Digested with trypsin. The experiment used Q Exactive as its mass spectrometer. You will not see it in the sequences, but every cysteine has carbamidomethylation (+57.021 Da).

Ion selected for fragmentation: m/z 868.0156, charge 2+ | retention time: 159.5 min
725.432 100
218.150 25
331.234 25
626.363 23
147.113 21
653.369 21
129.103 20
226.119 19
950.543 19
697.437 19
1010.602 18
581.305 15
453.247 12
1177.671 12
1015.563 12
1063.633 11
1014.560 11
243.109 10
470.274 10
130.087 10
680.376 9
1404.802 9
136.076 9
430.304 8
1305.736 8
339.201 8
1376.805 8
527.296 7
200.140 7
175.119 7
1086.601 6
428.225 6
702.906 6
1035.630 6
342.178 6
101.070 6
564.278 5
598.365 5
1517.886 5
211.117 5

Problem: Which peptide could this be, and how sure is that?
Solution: ARAEVVVPQLNQVLAK (prob. 0.99)

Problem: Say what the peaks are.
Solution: y(1) 147.113, y(2) 218.150, y(3) 331.234, y(4) 430.304, y(9) 1010.602, b(4) 428.225, b(5) 527.296, b(6) 626.363, b(7) 725.432, b(9) 950.543, b(10) 1063.633, b(11) 1177.671, b(12) 1305.736, b(12)(2+) 653.369, b(13) 1404.802, b(13)(2+) 702.906, b(14) 1517.886, y(1)-18 129.103, y(1)-17 130.087, y(2)-18 200.140, b(2)-17 211.117, a(6) 598.365, a(7) 697.437, a(10) 1035.630, a(13) 1376.805, internal PQ 226.119, internal NQ 243.109, internal PQL 339.201, internal NQV 342.178, internal PQLN 453.247, internal PQLNQ 581.305, internal PQLNQV 680.376, immonium Q 101.070

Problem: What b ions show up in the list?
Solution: b4, b5, b6, b7, b9, b10, b11, b12, b13 and b14.

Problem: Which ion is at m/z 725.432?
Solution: The identity of the m/z 725.432 peak is b(7): the first 7 residues (ARAEVVV), charge 1+.

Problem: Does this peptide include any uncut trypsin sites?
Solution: 1, namely after R2.

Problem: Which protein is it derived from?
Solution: Adenylosuccinate lyase (purB, A0ABR4RCY5), residues 141 to 156.